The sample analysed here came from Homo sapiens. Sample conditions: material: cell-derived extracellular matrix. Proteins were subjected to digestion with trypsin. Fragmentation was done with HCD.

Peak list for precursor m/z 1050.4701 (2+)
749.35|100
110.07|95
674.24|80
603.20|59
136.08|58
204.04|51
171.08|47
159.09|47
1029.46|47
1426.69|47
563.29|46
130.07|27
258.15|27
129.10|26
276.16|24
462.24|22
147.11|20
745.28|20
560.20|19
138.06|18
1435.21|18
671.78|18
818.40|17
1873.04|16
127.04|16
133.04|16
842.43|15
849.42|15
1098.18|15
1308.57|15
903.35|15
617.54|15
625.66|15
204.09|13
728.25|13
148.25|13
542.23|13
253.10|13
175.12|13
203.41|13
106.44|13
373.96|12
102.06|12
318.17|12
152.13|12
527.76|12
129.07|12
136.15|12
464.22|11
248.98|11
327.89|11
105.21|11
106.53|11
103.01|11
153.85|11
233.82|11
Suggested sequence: [Carbamyl]-C[Carbamidomethyl]FDHAAGTSYVVGETWEK
Match confidence: near certain
Competing matches: nothing close
Elemental formula: C92H130N24O31S | Precursor error: +9.6 ppm | Matched intensity: 58% | Protein: Fibronectin (FN1, P02751) | Position in protein: 186-203 | Protein's organism: Homo sapiens | Neutral mass: 2098.926 Da
Fragment annotation: 102.06 is imm E | 110.07 is imm H | 129.07 is int AG | 129.10 is y1-H2O | 133.04 is imm C(cam) | 136.08 is imm Y | 147.11 is y1 | 159.09 is imm W | 204.04 is b1 | 253.10 is int DH | 258.15 is y2-H2O | 276.16 is y2 | 462.24 is y3 | 563.29 is y4 | 603.20 is b4 | 674.24 is b5 | 745.28 is b6 | 749.35 is y6 | 903.35 is b8 | 1426.69 is y13